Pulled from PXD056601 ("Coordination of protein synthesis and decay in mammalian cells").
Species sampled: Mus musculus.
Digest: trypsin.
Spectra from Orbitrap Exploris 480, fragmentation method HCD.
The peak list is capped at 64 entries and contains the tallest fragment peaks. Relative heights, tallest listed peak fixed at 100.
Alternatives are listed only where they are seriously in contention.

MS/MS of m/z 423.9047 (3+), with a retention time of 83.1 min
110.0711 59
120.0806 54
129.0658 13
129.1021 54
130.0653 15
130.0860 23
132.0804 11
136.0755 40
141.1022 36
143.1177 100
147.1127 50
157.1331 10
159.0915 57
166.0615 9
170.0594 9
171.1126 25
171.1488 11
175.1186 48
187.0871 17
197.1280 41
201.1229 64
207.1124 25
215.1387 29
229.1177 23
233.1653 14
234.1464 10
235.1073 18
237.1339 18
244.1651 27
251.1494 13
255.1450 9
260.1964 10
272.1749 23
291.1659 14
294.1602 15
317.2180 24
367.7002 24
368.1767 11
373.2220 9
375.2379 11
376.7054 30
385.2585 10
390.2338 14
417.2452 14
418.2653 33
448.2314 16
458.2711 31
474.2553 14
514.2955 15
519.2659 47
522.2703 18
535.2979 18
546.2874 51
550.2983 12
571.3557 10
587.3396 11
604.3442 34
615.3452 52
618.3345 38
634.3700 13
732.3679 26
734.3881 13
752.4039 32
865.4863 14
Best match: GLAYLHTELPR (99%)
Mods: none
Molecular formula: C58H92N16O16
Precursor error: +3.6 ppm
Intensity explained: 31%
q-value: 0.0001
Precursor neutral mass: 1268.692 Da
Residues whose order the peaks leave open: G1-L2, A3-Y4
Fragment assignments:
110.0711 59 H immonium
120.0806 54 ?
129.0658 13 ?
129.1021 54 ?
130.0653 15 ?
130.0860 23 ?
132.0804 11 ?
136.0755 40 Y immonium
141.1022 36 ?
143.1177 100 a2
147.1127 50 ?
157.1331 10 ?
159.0915 57 ?
166.0615 9 ?
170.0594 9 ?
171.1126 25 b2
171.1488 11 ?
175.1186 48 y1
187.0871 17 ?
197.1280 41 ?
201.1229 64 ?
207.1124 25 ?
215.1387 29 ?
229.1177 23 ?
233.1653 14 ?
234.1464 10 ?
235.1073 18 ?
237.1339 18 ?
244.1651 27 ?
251.1494 13 ?
255.1450 9 y2-NH3
260.1964 10 ?
272.1749 23 y2
291.1659 14 ?
294.1602 15 ?
317.2180 24 ?
367.7002 24 y6-H2O++
368.1767 11 ?
373.2220 9 ?
375.2379 11 ?
376.7054 30 y6++
385.2585 10 y3
390.2338 14 ?
417.2452 14 ?
418.2653 33 ?
448.2314 16 ?
458.2711 31 ?
474.2553 14 ?
514.2955 15 y4
519.2659 47 ?
522.2703 18 ?
535.2979 18 ?
546.2874 51 ?
550.2983 12 y9++
571.3557 10 ?
587.3396 11 ?
604.3442 34 ?
615.3452 52 y5
618.3345 38 ?
634.3700 13 ?
732.3679 26 ?
734.3881 13 y6-H2O
752.4039 32 y6
865.4863 14 y7